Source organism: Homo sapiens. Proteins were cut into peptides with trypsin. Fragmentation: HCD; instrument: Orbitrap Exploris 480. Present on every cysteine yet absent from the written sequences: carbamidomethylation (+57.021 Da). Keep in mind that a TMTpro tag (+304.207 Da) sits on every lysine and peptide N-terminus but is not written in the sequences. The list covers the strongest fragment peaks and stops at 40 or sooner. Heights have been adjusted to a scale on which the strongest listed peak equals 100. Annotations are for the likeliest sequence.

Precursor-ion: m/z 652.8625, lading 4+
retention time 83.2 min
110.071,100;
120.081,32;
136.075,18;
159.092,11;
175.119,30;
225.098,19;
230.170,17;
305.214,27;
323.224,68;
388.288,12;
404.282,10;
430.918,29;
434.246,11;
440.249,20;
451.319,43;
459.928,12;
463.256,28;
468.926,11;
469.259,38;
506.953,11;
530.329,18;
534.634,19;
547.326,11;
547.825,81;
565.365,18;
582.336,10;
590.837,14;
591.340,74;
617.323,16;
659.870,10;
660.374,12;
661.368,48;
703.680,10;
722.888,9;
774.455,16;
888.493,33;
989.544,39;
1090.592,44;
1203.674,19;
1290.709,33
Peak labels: none
Interpretation: unidentified